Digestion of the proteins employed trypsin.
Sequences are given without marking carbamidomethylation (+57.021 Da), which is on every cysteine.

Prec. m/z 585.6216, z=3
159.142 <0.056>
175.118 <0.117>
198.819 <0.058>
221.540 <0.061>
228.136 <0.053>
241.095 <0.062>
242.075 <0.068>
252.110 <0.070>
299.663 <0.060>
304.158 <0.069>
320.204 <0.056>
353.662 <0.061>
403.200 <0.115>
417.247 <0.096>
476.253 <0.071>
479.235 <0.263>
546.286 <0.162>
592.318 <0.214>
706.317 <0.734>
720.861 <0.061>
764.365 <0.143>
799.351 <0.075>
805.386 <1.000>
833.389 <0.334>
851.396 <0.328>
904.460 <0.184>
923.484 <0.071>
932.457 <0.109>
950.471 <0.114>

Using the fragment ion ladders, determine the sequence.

At charge 3+, a precursor m/z of 585.6216 gives a neutral mass of 1753.843 Da.

y-ion series, C-terminus onward, starting at 19.018 (water plus a proton):
y1 175.118: +156.100 = R
y2 304.158: +129.040 = E
y3 417.247: +113.089 = L/I
y4 546.286: +129.039 = E
y5 706.317: +160.031 = C(+57.02)
y6 805.386: +99.069 = V
y7 904.460: +99.074 = V
End of the y ladder to MH+: 850.39 = an unread stretch

Series: b; read from: N-terminus; start: a proton (1.007):
b2 252.110: +251.103 = possibly H + N (order not shown)
b4 479.235: +227.125 = possibly A + R, or L/I + N, or Q + V (order not shown)
b5 592.318: +113.083 = L/I
b7 764.365: +172.047 = possibly D + G (order not shown)
b8 851.396: +87.031 = S
b9 950.471: +99.075 = V

Combined: <gap 251.103><gap 227.125>L<gap 172.047>SVVCELER. These steps give only the mass of each gap. L = Leu or Ile.

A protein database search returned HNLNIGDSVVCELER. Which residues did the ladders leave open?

The gap of 251.103 is HN, calculated 251.102.
The gap of 227.125 is LN, calculated 227.127.
The gap of 172.047 is GD, calculated 172.048.
Its calculated mass is 1753.842 Da, and the precursor gives 1753.843.

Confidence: secure, 99%
Matched peaks: 175.12 is y1; 252.11 is b2; 304.16 is y2; 353.66 is y5^2; 403.20 is y6^2; 417.25 is y3; 479.24 is b4; 546.29 is y4; 592.32 is b5; 706.32 is y5; 764.37 is b7; 805.39 is y6; 833.39 is b8-H2O; 851.40 is b8; 904.46 is y7; 932.46 is b9-H2O; 950.47 is b9